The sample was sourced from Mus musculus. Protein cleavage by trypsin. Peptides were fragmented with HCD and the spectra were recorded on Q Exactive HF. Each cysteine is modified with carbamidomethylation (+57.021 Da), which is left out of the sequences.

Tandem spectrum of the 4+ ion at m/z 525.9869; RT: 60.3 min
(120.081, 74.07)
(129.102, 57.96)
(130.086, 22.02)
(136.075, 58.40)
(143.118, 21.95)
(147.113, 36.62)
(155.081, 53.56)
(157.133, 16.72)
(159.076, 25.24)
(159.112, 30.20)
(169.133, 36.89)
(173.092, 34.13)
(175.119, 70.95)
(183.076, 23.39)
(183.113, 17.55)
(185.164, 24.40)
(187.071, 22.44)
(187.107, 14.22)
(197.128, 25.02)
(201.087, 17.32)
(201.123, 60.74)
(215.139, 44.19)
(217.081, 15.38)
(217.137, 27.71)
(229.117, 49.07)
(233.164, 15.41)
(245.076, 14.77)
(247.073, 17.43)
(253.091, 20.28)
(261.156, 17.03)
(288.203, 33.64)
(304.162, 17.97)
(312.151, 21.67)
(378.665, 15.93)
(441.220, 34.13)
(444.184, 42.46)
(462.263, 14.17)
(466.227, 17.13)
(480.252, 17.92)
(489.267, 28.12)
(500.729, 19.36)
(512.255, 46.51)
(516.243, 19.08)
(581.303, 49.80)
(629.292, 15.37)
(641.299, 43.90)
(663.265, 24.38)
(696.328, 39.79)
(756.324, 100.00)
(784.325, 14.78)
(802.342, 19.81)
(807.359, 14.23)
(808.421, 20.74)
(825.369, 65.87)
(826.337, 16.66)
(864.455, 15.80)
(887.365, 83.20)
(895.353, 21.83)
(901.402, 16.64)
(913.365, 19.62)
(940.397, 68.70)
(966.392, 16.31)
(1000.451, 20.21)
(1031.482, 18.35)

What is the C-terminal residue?
The residue is arginine (R).

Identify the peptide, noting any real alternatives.
EADLDHYSAVIMDEAHER
Confidence: confident, 99%

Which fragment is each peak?
* 136.075 = immonium Y
* 173.092 = a2
* 175.119 = y1
* 183.076 = b2-H2O
* 201.087 = b2
* 304.162 = y2
* 312.151 = y5-H2O²⁺
* 378.665 = y6²⁺
* 441.220 = y3
* 444.184 = y7²⁺
* 500.729 = y8²⁺
* 512.255 = y4
* 629.292 = y11²⁺
* 641.299 = y5
* 663.265 = b6-H2O
* 756.324 = y6
* 826.337 = b7-H2O
* 887.365 = y7
* 913.365 = b8-H2O
* 1000.451 = y8

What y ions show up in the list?
y1, y2, y3, y4, y5, y6, y7, y8 and y11.